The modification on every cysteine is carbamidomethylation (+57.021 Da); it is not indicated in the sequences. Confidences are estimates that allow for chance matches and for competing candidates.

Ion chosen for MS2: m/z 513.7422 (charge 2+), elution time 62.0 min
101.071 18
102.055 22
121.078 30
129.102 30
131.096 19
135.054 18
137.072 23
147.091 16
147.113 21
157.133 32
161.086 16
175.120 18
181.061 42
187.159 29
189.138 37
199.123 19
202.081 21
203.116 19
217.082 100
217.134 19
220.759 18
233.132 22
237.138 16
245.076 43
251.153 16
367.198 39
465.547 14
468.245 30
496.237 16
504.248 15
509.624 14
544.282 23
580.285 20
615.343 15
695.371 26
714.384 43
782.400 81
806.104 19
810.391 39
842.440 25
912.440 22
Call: DESNITGYK (98%)
Monoisotopic mass: 1025.4666 Da
Mass error: +3.2 ppm
Intensity explained: 36%
Bonds covered: 5 of 8
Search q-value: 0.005
Organism: Physcomitrium patens
Peak annotations: E immonium at 102.055 | y_1-H2O at 129.102 | y_1 at 147.113 | a_2 at 217.082 | b_2 at 245.076 | y_3 at 367.198 | y_4 at 468.245 | y_6 at 695.371 | y_7 at 782.400

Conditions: Sample: Physcomitrium patens. Sample conditions: material: protonema; treatment: low light; mixed genotypes: wild type background (plastid roGFP2 sensor line) and gr1 knockout. The digest was prepared with trypsin. Mass spectrometer: Q Exactive. Fragmentation method: HCD.